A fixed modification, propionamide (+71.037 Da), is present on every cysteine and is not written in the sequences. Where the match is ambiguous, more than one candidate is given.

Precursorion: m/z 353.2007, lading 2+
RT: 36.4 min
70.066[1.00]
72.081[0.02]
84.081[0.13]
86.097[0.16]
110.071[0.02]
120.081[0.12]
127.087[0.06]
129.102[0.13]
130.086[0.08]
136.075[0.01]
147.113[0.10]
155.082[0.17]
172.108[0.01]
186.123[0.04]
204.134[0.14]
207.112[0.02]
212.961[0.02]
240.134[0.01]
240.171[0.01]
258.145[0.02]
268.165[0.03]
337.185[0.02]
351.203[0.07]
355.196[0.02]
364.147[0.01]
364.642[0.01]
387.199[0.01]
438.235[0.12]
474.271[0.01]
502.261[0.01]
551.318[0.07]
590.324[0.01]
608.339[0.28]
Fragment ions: 147.113 is y1 +K | 204.134 is y2 +G | 351.203 is y3 +F | 438.235 is y4 +S | 551.318 is y5 +L | 608.339 is y6 +G | 155.082 is b2 +PG | 268.165 is b3 +L | 355.196 is b4 +S | 502.261 is b5 +F | 129.102 is y1-H2O | 130.086 is y1-NH3 | 186.123 is y2-H2O | 590.324 is y6-H2O | 337.185 is b4-H2O | 127.087 is a2 | 240.171 is a3 | 474.271 is a5 | 240.134 is internal GLS-H2O | 258.145 is internal GLS | 70.066 is Imm-P | 84.081 is Imm-K-NH3 | 86.097 is Imm-L/I | 120.081 is Imm-F
Sequence: PGLSFGK (prob. 99%)
Formula: C33H52N8O9
Calculated monoisotopic mass: 704.3857 Da
Bonds covered: 6 of 6
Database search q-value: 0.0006
Protein: Isobutyryl-CoA dehydrogenase, mitochondrial (ACAD8, Q0NXR6)
Taxon: Bos taurus
Observed mass: 704.387 Da
Cleavage: one end was not made by the enzyme

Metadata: Derived from Bos taurus. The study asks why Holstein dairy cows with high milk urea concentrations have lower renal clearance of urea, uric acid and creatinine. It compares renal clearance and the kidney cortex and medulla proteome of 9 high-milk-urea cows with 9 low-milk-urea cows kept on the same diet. Recorded for this sample: strain: German Holstein; material: kidney cortex and medulla; medium: total mixed ration, 15% crude protein. Digestion of the proteins employed trypsin. Data were collected on Q Exactive HF.